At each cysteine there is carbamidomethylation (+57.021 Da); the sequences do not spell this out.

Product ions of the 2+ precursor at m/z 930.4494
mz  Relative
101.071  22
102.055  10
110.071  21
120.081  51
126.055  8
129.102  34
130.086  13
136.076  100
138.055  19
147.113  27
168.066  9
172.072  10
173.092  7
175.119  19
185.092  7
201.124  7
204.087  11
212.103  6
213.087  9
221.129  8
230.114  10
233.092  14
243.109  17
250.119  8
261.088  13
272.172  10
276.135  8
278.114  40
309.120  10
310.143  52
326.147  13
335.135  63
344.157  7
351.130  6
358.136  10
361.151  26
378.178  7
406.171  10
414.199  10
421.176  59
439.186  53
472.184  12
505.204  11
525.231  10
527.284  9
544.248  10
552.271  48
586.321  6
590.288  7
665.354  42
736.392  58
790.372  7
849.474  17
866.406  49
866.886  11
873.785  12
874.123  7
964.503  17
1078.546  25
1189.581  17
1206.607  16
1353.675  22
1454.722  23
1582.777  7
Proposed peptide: YNGATFQNDIALIEM(diox)K
ID confidence: 90%
Chemical formula: C81H126N20O28S; Calculated monoisotopic mass: 1858.8771 Da; Mass error: +3.8 ppm; Cleavages seen: 14 of 15; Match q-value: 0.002
Ions assigned: immonium Q 101.07; immonium E 102.06; immonium F 120.08; y1-H2O 129.10; y1-NH3 130.09; immonium Y 136.08; y1 147.11; internal NG 172.07; internal AT 173.09; internal GAT-H2O 212.10; internal GAT 230.11; internal QN 243.11; a2 250.12; b2-NH3 261.09; internal FQ 276.14; b2 278.11; y2 310.14; b3 335.14; internal NGAT 344.16; internal QND 358.14; a4 378.18; b4 406.17; internal NDIA 414.20; y3-H2O 421.18; y3 439.19; internal FQND 505.20; y4 552.27; y5 665.35; y6 736.39; y7 849.47; y8 964.50; y9 1078.55; y10-NH3 1189.58; y10 1206.61; y11 1353.68; y12 1454.72; y14 1582.78

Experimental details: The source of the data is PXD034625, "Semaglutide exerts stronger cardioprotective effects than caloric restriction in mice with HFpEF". Sampled organism(s): Mus musculus. The protease used was trypsin. Fragmentation type: HCD.